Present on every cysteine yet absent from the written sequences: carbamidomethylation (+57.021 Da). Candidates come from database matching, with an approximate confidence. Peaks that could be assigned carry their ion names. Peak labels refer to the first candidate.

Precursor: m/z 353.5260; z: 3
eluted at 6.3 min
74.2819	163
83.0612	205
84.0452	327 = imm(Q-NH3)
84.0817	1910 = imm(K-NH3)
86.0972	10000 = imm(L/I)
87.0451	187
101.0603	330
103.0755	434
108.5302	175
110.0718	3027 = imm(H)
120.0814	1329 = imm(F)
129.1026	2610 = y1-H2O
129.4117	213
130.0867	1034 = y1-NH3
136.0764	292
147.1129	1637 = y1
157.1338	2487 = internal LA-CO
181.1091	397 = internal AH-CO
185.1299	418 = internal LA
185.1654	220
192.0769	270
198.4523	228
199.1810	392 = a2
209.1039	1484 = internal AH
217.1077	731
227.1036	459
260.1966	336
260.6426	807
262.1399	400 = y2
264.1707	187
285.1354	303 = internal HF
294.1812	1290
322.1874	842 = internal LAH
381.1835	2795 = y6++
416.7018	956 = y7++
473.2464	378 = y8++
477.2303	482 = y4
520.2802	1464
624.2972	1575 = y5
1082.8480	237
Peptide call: LLAHFSQDK
How sure: very strong
Next best: n/a
Bonds covered: 7 of 8 | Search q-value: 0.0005 | Protein: DNA polymerase I (polA, P56105) | Organism: Helicobacter pylori | Measured neutral mass: 1057.556 Da | Order not shown by the fragments: S6-Q7

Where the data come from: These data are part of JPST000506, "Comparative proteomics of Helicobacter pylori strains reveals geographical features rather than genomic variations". Sample conditions: organism: Helicobacter pylori. The digestion used trypsin.